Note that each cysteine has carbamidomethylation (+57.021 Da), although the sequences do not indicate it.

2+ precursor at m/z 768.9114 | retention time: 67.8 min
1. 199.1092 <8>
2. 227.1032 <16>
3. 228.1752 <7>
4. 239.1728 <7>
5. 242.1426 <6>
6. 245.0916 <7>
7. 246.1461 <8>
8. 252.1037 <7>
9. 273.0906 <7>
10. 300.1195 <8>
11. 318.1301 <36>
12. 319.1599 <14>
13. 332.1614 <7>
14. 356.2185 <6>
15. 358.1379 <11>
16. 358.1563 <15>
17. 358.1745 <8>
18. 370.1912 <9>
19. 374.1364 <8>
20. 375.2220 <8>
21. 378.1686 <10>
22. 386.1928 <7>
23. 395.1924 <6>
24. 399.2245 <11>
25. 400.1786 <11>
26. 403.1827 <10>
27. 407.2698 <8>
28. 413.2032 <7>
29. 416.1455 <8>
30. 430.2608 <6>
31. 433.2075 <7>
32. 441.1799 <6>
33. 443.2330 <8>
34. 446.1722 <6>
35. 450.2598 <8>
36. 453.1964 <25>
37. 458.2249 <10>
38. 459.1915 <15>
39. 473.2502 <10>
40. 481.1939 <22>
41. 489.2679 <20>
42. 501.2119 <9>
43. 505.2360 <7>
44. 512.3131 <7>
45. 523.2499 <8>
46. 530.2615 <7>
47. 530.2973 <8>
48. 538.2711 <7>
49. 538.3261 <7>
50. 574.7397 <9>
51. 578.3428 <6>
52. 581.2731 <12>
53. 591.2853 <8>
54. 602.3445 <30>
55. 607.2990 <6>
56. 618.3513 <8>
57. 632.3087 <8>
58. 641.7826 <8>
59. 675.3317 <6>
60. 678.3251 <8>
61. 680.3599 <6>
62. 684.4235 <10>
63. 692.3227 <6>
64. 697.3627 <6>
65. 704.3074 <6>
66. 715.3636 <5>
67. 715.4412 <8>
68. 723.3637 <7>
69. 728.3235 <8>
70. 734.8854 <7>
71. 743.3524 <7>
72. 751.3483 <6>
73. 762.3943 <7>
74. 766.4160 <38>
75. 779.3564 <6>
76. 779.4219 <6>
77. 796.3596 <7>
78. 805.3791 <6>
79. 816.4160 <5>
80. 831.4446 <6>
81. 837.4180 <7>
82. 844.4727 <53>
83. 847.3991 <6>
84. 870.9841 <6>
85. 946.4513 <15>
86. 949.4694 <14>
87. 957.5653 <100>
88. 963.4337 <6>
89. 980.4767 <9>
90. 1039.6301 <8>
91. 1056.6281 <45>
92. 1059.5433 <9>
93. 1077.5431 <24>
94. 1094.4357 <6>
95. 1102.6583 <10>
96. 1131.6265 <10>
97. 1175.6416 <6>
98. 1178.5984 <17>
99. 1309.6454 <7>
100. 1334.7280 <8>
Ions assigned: y3 +LDK = 375.2220, y4 +N = 489.2679, y5 +L = 602.3445, y6 +I = 715.4412, y7 +E = 844.4727, y8 +L = 957.5653, y9 +V = 1056.6281, y11 +DY = 1334.7280, b3 +TTD = 318.1301, b4 +Y = 481.1939, b3-H2O = 300.1195, b6-H2O = 675.3317, a4 = 453.1964, int LEI = 356.2185, int DYV = 378.1686
Candidate: TTDYVLEILNLDK (confidence 0.99)
PTMs: none
Molecular formula: C69H113N15O24
Theoretical neutral mass: 1535.8083 Da
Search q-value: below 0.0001

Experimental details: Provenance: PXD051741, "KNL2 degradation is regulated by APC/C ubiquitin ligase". The biological material was derived from Arabidopsis thaliana. The sample: extract: IgG bead affinity purification, in-gel tryptic digest. Cleavage enzyme: trypsin. Analysis was carried out on maXis.